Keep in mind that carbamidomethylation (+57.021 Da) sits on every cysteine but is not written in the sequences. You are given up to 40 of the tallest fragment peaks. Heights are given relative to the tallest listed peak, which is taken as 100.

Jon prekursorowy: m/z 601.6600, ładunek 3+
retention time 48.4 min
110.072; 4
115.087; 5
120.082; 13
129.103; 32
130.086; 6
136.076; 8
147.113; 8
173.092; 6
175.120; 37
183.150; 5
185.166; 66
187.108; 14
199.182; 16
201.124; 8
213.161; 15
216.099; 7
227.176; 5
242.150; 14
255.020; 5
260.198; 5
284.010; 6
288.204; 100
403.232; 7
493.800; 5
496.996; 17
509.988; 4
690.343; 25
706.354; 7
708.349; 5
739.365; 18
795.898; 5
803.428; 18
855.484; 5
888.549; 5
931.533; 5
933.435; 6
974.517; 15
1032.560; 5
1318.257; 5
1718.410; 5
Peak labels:
- 175.12: y(1)
- 288.20: y(2)
- 403.23: y(3)
- 690.34: y(6)
- 803.43: y(7)
- 931.53: y(8)
- 1032.56: y(9)
- 795.90: y(14)^2+
- 213.16: b(2)
- 185.17: a(2)
- 173.09: internal TA
- 187.11: internal VS
- 216.10: internal SQ
- 242.15: internal QI
Best candidate: LVSQIDN[+0.9840]TKLTADDLR
Reliability: 0.45
Could also be: LVSQ[+0.9840]IDNTKLTADDLR (0.25); LVSQIDNTKLTADDLR isolated at M+1 (0.20)
Source protein: Keratin, type I cytoskeletal 39 (KRT39, Q6A163); Protein positions: 167-182; Observed mass: 1801.958 Da

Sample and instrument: This one is from Homo sapiens. Peptides were generated by digestion with trypsin. Note that fragmentation was by HCD.